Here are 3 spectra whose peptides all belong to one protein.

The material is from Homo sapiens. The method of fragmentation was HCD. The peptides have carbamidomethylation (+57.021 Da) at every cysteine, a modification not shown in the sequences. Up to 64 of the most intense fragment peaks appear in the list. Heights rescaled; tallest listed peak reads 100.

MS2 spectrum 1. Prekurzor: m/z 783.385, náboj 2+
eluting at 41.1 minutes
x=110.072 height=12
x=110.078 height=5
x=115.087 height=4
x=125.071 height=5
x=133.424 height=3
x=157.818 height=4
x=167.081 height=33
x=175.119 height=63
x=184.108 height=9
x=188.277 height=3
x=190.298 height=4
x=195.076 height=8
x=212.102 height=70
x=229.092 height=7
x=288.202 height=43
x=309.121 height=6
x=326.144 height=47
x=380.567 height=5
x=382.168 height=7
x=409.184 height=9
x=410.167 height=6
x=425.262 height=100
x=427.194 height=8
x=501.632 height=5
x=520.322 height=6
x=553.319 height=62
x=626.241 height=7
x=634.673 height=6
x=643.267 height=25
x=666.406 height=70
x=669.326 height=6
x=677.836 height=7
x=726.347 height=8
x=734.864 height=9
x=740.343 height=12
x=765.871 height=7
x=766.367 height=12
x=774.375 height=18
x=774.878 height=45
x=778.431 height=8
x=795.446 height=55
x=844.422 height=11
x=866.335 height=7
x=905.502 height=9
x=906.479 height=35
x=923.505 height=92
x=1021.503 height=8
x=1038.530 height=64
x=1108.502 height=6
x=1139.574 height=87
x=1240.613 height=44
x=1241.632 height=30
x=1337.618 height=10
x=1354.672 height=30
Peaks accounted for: 175.12: y1+ +R | 288.20: y2+ +I | 425.26: y3+ +H | 553.32: y4+ +Q | 666.41: y5+ +L | 795.45: y6+ +E | 923.51: y7+ +Q | 1038.53: y8+ +D | 1139.57: y9+ +T | 1240.61: y10+ +T | 1354.67: y11+ +N | 677.84: y11++ | 734.86: y12++ +N | 212.10: b2+ +PN | 326.14: b3+ +N | 427.19: b4+ +T | 643.27: b6+ +TD | 905.50: y7-H2O+ | 906.48: y7-NH3+ | 1021.50: y8-NH3+ | 669.33: y11-NH3++ | 726.35: y12-NH3++ | 195.08: b2-NH3+ | 309.12: b3-NH3+ | 409.18: b4-H2O+ | 410.17: b4-NH3+ | 626.24: b6-NH3+ | 184.11: a2+ | 774.38: precursor-H2O++ | 774.88: precursor-NH3++ | 229.09: int. NN | 110.07: immonium H
Proposed peptides:
* PNNTTDQELQHIR (99%)

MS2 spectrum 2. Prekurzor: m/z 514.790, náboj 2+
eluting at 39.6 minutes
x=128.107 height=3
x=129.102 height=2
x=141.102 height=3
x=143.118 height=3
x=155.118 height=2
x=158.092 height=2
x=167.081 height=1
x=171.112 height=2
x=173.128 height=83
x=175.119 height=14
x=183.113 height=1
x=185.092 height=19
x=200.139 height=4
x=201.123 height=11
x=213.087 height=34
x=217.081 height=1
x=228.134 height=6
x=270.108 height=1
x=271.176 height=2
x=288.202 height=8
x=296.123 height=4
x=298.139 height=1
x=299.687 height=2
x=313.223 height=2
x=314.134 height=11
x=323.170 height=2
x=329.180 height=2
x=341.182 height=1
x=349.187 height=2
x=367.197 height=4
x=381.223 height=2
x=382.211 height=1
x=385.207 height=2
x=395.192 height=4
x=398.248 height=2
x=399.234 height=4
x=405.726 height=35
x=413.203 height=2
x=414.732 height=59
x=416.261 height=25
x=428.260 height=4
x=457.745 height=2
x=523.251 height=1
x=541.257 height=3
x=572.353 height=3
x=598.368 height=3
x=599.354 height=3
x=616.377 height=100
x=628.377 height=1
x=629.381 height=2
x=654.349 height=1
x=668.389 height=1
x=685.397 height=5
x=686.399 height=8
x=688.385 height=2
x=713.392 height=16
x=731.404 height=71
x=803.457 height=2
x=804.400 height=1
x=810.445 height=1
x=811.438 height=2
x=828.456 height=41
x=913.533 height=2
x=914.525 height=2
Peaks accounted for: 175.12: y1+ +R | 288.20: y2+ +I | 416.26: y3+ +Q | 616.38: y5+ +TV | 731.40: y6+ +D | 828.46: y7+ +P | 414.73: y7++ | 201.12: b2+ +SL | 413.20: b4+ +PD | 158.09: y1-NH3+ | 271.18: y2-NH3+ | 398.25: y3-H2O+ | 399.23: y3-NH3+ | 598.37: y5-H2O+ | 599.35: y5-NH3+ | 299.69: y5-H2O++ | 713.39: y6-H2O+ | 810.45: y7-H2O+ | 811.44: y7-NH3+ | 405.73: y7-H2O++ | 183.11: b2-H2O+ | 395.19: b4-H2O+ | 173.13: a2+ | 385.21: a4+ | 185.09: int. PD-CO | 200.14: int. VQ-CO | 213.09: int. PD | 217.08: int. DT | 228.13: int. VQ | 296.12: int. PDT-H2O | 314.13: int. PDT | 329.18: int. TVQ | 541.26: int. PDTVQ | 654.35: int. PDTVQI
Proposed peptides:
* SLPDTVQIR (99%)

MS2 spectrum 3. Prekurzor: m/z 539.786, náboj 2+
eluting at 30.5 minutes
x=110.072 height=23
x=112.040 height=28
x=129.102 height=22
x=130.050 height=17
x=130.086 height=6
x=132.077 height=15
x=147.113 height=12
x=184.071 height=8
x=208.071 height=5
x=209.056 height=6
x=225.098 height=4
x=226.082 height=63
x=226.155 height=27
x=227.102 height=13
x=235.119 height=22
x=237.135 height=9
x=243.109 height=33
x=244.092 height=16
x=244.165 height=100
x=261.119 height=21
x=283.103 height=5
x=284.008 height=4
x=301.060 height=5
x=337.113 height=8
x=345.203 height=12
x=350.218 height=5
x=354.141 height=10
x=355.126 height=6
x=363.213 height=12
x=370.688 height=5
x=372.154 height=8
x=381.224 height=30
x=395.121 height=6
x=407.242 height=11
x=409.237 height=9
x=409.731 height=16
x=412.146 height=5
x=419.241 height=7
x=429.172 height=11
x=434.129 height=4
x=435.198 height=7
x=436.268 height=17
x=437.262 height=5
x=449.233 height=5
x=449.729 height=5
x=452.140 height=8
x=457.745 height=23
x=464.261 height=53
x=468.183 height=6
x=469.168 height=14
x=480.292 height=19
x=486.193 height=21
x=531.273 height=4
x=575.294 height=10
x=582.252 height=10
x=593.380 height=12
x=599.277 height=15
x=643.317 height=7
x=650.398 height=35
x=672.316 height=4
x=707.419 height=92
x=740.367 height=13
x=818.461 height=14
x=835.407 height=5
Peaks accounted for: 147.11: y1+ +K | 244.17: y2+ +P | 381.22: y3+ +H | 480.29: y4+ +V | 593.38: y5+ +L | 650.40: y6+ +G | 707.42: y7+ +G | 130.05: b1+ +(+42.01)-S | 244.09: b2+ +N | 372.15: b3+ +Q | 429.17: b4+ +G | 486.19: b5+ +G | 599.28: b6+ +L | 835.41: b8+ +VH | 129.10: y1-H2O+ | 130.09: y1-NH3+ | 226.16: y2-H2O+ | 363.21: y3-H2O+ | 409.73: y8-NH3++ | 226.08: b2-H2O+ | 354.14: b3-H2O+ | 355.13: b3-NH3+ | 412.15: b4-NH3+ | 468.18: b5-H2O+ | 469.17: b5-NH3+ | 582.25: b6-NH3+ | 531.27: precursor-NH3++ | 235.12: int. HP | 237.14: int. VH | 243.11: int. NQ | 350.22: int. LVH | 407.24: int. GLVH | 110.07: immonium H
Proposed peptides:
* (+42.01)-SNQGGLVHPK (99%)

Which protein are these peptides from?
Eukaryotic translation initiation factor 6 (EIF6, P56537).

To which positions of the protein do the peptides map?
PNNTTDQELQHIR (73-85), SLPDTVQIR (87-95), SNQGGLVHPK (155-164).

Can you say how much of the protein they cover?
Residue count: 32 covered of 245 total (13%).